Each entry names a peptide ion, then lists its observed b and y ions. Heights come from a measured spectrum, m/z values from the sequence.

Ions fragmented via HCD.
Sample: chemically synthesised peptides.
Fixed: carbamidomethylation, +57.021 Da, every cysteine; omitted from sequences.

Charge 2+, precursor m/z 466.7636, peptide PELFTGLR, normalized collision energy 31
175.119 11 y1
227.103 82 b2
288.203 2 y2
340.187 22 b3
345.224 13 y3
446.272 25 y4
487.255 4 b4
593.341 55 y5
706.425 100 y6
835.467 67 y7

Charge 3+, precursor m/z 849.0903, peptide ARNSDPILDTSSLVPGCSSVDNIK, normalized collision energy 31
147.113 3 y1
260.197 1 y2
321.154 2 b6++
374.240 4 y3
377.696 2 b7++
429.220 1 b4
434.238 8 b8++
461.719 1 y8++
489.267 5 y4
491.751 12 b9++
538.756 43 y10++
542.275 29 b10++
544.247 19 b5
585.791 2 b11++
588.290 3 y11++
629.307 2 b12++
641.300 3 b6
675.367 3 y6
685.849 3 b13++
735.383 4 b14++
754.384 17 b7
762.399 5 y7
867.468 14 b8
922.430 4 y8
979.451 9 y9
979.468 9 b19++
982.495 12 b9
1076.504 100 y10
1083.543 3 b10
1170.575 2 b11
1175.573 9 y11
1257.607 7 b12
1288.657 2 y12
1370.691 10 b13
1469.759 11 b14

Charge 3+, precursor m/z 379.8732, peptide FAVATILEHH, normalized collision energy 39
147.071 1 y2++
156.077 100 y1
219.113 41 b2
268.135 1 y4++
293.136 18 y2
318.181 13 b3
324.677 1 y5++
375.201 1 y6++
389.218 2 b4
422.178 7 y3
490.266 1 b5
535.262 9 y4
648.346 2 y5
749.394 1 y6
820.431 1 y7

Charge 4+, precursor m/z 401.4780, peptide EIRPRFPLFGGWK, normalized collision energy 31
147.113 44 y1
195.610 3 y3++
224.121 5 y4++
297.655 6 y5++
326.698 45 b5++
333.192 14 y2
390.214 16 y3
399.235 3 b3
400.232 79 b6++
447.235 100 y4
448.759 17 b7++
496.288 23 b4
505.301 91 b8++
594.303 32 y5

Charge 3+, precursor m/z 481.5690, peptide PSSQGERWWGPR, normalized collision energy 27
175.119 1 y1
185.092 7 b2
329.193 2 y3
371.678 1 b7++
429.230 3 y6++
515.273 2 y4
522.262 9 y8++
586.291 8 y9++
629.807 46 y10++
673.323 100 y11++
701.352 1 y5

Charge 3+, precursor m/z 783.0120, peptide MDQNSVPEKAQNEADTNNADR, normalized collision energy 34
175.119 41 y1
247.075 23 b2
290.146 7 y2
361.183 8 y3
375.133 22 b3
475.226 11 y4
489.176 7 b4
576.208 11 b5
589.269 17 y5
675.277 3 b6
690.317 78 y6
723.832 41 y13++
788.353 11 y14++
805.344 52 y7
829.360 7 b15++
836.880 100 y15++
876.381 63 y8
886.414 8 y16++
929.930 5 y17++
986.951 4 y18++
1005.423 28 y9
1100.504 3 b10
1108.494 1 y20++
1119.466 43 y10
1247.525 24 y11
1318.562 40 y12
1446.657 7 y13
1575.699 3 y14
1672.752 11 y15

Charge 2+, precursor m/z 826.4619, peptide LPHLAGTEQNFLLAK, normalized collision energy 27
147.113 4 y1
211.144 3 b2
218.150 8 y2
331.234 7 y3
348.203 11 b3
444.318 2 y4
461.287 7 b4
532.324 7 b5
589.346 2 b6
604.807 8 b11++
661.349 6 b12++
705.429 2 y6
721.394 100 y13++
753.409 2 b14++
769.920 25 y14++
819.436 2 b8
962.531 2 y8
1063.578 4 y9
1120.600 16 y10
1191.637 34 y11
1208.606 3 b11
1304.721 14 y12
1321.690 6 b12
1434.774 3 b13
1441.780 7 y13
1505.811 2 b14

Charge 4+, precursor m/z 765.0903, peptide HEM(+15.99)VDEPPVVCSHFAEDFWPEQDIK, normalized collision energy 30
147.113 11 y1
260.197 14 y2
267.109 10 b2
365.193 20 y6++
375.224 1 y3
379.145 2 b6++
414.144 6 b3
427.671 4 b7++
503.282 5 y4
513.213 8 b4
628.240 11 b5
632.325 8 y5
729.378 100 y6
757.282 42 b6
767.327 5 b13++
767.693 5 y19+++
831.383 2 y13++
840.861 3 b14++
876.379 7 b15++
915.457 7 y7
940.901 4 b16++
998.414 39 b17++
1004.449 5 y16++
1050.456 6 b9
1071.948 25 b18++
1102.510 8 y18++
1149.525 3 b10
1151.036 3 y19++
1377.632 2 y11

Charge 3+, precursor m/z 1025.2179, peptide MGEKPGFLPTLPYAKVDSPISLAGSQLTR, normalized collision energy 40
175.119 60 y1
189.069 41 b2
276.167 11 y2
318.112 31 b3
389.251 8 y3
446.207 7 b4
517.309 9 y4
604.341 6 y5
615.346 7 y12++
661.363 36 y6
716.371 6 b13++
732.400 38 y7
747.349 11 b7
845.484 23 y8
860.433 28 b8
932.516 53 y9
1045.600 10 y10
1058.534 9 b10
1142.653 74 y11
1171.618 11 b11
1171.627 11 b22++
1229.685 100 y12
1344.712 50 y13
1443.780 38 y14
1571.875 14 y15
1642.912 7 y16
1903.028 11 y18

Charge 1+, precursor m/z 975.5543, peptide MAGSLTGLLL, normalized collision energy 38
132.102 4 y1
203.085 100 b2
245.186 43 y2
260.106 73 b3
347.138 62 b4
460.222 12 b5
561.270 6 b6
618.292 25 b7
731.376 7 b8